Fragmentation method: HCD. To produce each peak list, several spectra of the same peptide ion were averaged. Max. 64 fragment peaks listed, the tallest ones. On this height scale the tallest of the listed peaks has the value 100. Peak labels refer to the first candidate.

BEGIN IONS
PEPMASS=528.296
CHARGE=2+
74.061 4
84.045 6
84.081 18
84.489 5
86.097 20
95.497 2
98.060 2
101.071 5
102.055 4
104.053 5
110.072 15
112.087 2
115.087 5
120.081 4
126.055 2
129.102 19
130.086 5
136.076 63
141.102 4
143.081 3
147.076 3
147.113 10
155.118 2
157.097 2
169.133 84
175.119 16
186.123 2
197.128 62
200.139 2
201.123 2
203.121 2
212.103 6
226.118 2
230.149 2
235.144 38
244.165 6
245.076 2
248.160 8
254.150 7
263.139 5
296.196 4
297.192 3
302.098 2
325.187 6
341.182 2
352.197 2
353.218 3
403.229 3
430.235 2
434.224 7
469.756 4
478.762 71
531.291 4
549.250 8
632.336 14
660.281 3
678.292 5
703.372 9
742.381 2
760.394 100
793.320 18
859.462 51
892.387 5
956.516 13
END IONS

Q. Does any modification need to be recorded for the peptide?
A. No.

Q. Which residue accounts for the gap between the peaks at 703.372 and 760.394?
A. Spacing 57.022 -> glycine (G), residue mass 57.021.

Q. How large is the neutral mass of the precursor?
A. Take the m/z, subtract 1.00728, multiply what remains by 2, and you get 1054.577 Da.

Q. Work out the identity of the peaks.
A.
74.061 immonium T
84.045 immonium E-H2O
101.071 immonium Q
102.055 immonium E
112.087 immonium R-NH3
129.102 internal VG-CO
157.097 internal VG
169.133 a2
175.119 y1
197.128 b2
254.150 internal PVG
296.196 b3
325.187 internal PVGA
353.218 b4
403.229 y3
430.235 y8^2
469.756 y9-H2O^2
478.762 y9^2
531.291 y4
632.336 y5
703.372 y6
742.381 y7-H2O
760.394 y7
859.462 y8
956.516 y9

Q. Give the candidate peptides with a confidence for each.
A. VPVGATQVER - confident

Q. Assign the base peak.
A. Peak m/z 760.394 -> y7: the last 7 residues (GATQVER), charge 1+.